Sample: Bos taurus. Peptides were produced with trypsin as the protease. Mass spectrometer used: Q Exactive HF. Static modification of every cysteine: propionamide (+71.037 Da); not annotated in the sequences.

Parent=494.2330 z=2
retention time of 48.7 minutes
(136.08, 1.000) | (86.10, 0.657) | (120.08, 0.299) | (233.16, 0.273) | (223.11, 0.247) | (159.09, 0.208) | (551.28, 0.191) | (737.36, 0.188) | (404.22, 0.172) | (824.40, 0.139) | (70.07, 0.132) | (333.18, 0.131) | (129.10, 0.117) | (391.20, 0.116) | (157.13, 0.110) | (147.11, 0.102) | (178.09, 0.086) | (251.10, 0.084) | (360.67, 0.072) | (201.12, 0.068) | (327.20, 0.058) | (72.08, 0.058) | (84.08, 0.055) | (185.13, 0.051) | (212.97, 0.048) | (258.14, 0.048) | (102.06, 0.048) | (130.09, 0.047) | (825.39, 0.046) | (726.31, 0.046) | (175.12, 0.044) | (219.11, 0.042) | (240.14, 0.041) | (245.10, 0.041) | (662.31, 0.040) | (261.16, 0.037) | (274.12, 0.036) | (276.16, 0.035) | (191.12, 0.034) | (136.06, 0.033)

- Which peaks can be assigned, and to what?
  147.11 y1+ +K | 276.16 y2+ +E | 333.18 y3+ +G | 404.22 y4+ +A | 551.28 y5+ +F | 737.36 y6+ +W | 824.40 y7+ +S | 251.10 b2+ +YS | 129.10 y1-H2O+ | 130.09 y1-NH3+ | 258.14 y2-H2O+ | 360.67 y6-NH3++ | 223.11 a2+ | 191.12 FA-CO internal | 219.11 FA internal | 274.12 SW internal | 84.08 K-NH3 immonium | 102.06 E immonium | 120.08 F immonium | 136.08 Y immonium | 159.09 W immonium

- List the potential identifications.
  YSWFAGEK [secure]

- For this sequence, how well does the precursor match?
  Calculated m/z 494.2322 implies an error of +1.7 ppm.